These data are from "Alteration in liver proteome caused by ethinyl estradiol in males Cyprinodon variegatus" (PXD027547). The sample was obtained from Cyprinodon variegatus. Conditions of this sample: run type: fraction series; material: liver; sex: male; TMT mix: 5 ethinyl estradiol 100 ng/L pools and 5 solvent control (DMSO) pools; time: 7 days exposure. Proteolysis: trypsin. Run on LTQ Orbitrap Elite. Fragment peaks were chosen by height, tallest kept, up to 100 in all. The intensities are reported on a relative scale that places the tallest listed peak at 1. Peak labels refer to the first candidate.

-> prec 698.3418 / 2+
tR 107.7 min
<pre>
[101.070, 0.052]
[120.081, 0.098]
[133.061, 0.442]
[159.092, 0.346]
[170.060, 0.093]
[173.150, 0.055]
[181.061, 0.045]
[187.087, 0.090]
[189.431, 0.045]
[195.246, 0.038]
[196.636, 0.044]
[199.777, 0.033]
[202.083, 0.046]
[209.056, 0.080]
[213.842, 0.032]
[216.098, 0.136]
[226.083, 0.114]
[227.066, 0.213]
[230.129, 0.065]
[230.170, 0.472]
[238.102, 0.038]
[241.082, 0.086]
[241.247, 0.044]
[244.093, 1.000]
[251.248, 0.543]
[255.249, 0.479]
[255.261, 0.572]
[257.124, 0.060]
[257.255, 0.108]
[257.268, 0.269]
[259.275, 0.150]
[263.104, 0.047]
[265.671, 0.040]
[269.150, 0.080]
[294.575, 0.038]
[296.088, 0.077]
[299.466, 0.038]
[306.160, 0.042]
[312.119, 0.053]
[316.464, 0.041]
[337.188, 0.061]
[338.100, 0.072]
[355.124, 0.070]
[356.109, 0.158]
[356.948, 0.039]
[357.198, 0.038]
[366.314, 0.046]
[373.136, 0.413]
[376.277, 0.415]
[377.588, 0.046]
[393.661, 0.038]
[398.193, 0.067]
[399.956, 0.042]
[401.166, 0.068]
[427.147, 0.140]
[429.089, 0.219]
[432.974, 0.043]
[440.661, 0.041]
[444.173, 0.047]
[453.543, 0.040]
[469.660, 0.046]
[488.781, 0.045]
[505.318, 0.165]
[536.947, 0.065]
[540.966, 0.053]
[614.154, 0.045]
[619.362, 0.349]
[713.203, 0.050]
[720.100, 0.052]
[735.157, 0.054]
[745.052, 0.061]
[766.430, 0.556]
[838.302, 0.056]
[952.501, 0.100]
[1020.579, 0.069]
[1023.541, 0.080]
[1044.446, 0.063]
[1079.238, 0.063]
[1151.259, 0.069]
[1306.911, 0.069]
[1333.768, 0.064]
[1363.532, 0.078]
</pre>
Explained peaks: y1 +K(tmt) 376.277, y2 +E 505.318, y3 +N 619.362, y4 +F 766.430, y5 +W 952.501, y6 +A 1023.541, b2 +DQ 244.093, b3 +E 373.136, b4 +A 444.173, b2-18 226.083, b2-17 227.066, b3-18 355.124, b3-17 356.109, b4-17 427.147, a2 216.098, imm. Q 101.070, imm. F 120.081, imm. W 159.092, whole tag 230.170
Hits:
1. DQEAWFNEK(tmt) (confidence 0.99)
PTMs: a TMT 6/10/11-plex tag on K9 | Elemental formula: C60[13C]4H91N14[15N]O20 | Observed mass: 1394.669 Da